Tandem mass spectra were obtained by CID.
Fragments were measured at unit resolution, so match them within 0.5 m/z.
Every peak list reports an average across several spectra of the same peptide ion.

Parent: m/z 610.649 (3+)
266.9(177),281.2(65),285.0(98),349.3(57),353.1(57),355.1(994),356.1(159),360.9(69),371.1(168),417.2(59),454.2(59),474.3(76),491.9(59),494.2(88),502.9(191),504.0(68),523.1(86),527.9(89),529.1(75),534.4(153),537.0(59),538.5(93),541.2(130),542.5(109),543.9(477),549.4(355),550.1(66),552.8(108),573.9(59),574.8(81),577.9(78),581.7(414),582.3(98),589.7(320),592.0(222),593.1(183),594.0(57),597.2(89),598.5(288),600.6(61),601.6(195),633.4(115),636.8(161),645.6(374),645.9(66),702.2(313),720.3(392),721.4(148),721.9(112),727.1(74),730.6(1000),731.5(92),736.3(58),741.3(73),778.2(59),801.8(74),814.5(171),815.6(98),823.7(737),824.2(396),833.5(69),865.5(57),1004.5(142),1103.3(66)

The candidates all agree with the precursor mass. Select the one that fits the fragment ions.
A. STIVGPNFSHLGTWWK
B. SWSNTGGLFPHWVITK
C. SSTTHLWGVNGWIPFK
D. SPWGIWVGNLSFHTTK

The peptide is SPWGIWVGNLSFHTTK (D).

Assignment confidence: firm, 99%
Fragment matches:
349.3: y3
353.1: b3-H2O
371.1: b3
417.2: y7²⁺
474.3: y8²⁺
502.9: y9²⁺
523.1: b5-H2O
541.2: b5
549.4: y14³⁺
581.7: y15³⁺
633.4: y5
645.6: y11²⁺
702.2: y12²⁺
720.3: y6
721.4: y6+i
730.6: y13²⁺
741.3: b13²⁺
814.5: y14-H2O²⁺
823.7: y14²⁺
1004.5: y9